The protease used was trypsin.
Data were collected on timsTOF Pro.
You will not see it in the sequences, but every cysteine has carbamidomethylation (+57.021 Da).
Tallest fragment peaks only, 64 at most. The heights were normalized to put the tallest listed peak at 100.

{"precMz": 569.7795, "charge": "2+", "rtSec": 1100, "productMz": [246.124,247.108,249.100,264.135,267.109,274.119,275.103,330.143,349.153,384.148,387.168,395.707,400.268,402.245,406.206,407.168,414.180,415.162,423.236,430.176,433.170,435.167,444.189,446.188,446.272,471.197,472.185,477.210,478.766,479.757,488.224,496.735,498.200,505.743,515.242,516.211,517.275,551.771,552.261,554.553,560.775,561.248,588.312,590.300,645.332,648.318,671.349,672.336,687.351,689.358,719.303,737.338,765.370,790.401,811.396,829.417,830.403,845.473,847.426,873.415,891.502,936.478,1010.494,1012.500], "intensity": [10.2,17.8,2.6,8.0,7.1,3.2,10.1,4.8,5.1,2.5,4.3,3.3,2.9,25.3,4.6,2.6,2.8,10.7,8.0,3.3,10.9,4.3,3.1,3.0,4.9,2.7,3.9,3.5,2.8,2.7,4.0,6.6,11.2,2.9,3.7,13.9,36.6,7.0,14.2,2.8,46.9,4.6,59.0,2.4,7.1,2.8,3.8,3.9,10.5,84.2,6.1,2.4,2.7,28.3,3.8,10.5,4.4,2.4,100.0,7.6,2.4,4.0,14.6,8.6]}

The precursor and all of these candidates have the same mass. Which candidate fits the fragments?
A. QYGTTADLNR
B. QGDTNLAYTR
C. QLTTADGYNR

Option A: QYGTTADLNR. Tally of matched b and y ions: 10 for A, 3 for B and 2 for C.

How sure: 0.99
Explained peaks: 264.14 a(2) | 274.12 b(2)-H2O | 275.10 b(2)-NH3 | 349.15 b(3) | 395.71 y(7)(2+) | 402.25 y(3) | 433.17 b(4)-NH3 | 496.74 y(9)-H2O(2+) | 505.74 y(9)(2+) | 517.28 y(4) | 560.78 prec-H2O(2+) | 588.31 y(5) | 671.35 y(6)-H2O | 672.34 y(6)-NH3 | 689.36 y(6) | 719.30 b(7)-H2O | 790.40 y(7) | 829.42 y(8)-H2O | 830.40 y(8)-NH3 | 847.43 y(8) | 1010.49 y(9)